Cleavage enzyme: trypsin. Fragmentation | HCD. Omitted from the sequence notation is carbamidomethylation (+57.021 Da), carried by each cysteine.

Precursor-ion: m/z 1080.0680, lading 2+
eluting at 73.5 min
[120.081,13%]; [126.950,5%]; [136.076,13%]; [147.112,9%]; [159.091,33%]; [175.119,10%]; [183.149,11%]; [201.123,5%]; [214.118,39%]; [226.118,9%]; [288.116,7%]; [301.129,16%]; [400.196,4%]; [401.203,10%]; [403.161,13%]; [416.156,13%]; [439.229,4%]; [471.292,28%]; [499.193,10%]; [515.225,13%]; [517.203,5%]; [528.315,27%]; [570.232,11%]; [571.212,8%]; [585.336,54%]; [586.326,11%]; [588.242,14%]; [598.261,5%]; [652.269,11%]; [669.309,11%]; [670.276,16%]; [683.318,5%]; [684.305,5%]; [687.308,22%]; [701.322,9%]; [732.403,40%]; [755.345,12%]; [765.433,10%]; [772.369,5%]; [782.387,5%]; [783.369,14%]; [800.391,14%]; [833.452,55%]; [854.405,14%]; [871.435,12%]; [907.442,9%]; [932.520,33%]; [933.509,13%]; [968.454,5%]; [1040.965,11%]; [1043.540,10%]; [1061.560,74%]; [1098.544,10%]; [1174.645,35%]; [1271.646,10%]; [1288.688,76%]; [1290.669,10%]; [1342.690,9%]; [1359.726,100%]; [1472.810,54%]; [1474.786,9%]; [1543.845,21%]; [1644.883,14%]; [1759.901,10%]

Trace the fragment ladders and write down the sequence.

Precursor neutral mass is 2158.121 Da (m/z 1080.0680, charge state 2+).

y ladder, starting at 19.018 for water plus a proton, read from the C-terminus:
y1 147.112: +128.094 = K
y(n) 471.292: +324.180 = an unread stretch
y(n) 528.315: +57.023 = G
y(n) 585.336: +57.021 = G
y(n) 732.403: +147.067 = F
y(n) 833.452: +101.049 = T
y(n) 932.520: +99.068 = V
y(n) 1061.560: +129.040 = E
y(n) 1174.645: +113.085 = L/I
y(n) 1288.688: +114.043 = N
y(n) 1359.726: +71.038 = A
y(n) 1472.810: +113.084 = L/I
y(n) 1543.845: +71.035 = A
y(n) 1644.883: +101.038 = T
Last y ion to whole peptide (MH+): 514.25 = an unread stretch

b series, N-terminal end first, starting from the mass of a proton (1.007):
b2 214.118: +213.111 = a gap consistent with G + R, or N + V
b3 400.196: +186.078 = W
b4 515.225: +115.029 = D
b6 687.308: +172.083 = a gap consistent with A + T
b7 800.391: +113.083 = L/I
b8 871.435: +71.044 = A

These singly charged ions give only part of the sequence: (213.111 Da)WDTALANLEVTFGG(324.180 Da)K. L stands for leucine or isoleucine, which have the same mass.

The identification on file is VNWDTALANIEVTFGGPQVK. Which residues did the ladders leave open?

VN accounts for the 213.111 gap (calc. 213.111).
PQV accounts for the 324.180 gap (calc. 324.180).
Total: 2158.106 Da calculated, 2158.121 Da from the precursor.

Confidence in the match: 0.90
Marked peaks: 120.081 -> imm F, 147.112 -> y1, 159.091 -> imm W, 201.123 -> internal VT, 214.118 -> b2, 226.118 -> internal PQ, 301.129 -> internal NW, 400.196 -> b3, 401.203 -> internal DTAL, 403.161 -> internal WDT, 416.156 -> internal NWD, 471.292 -> y4, 515.225 -> b4, 517.203 -> internal NWDT, 528.315 -> y5, 585.336 -> y6, 598.261 -> b5-H2O, 670.276 -> b6-NH3, 687.308 -> b6, 732.403 -> y7, 782.387 -> b7-H2O, 783.369 -> b7-NH3, 800.391 -> b7, 833.452 -> y8, 854.405 -> b8-NH3, 871.435 -> b8, 932.520 -> y9, 968.454 -> b9-NH3, 1061.560 -> y10, 1174.645 -> y11, 1288.688 -> y12, 1342.690 -> y13-NH3, 1359.726 -> y13, 1472.810 -> y14, 1543.845 -> y15, 1644.883 -> y16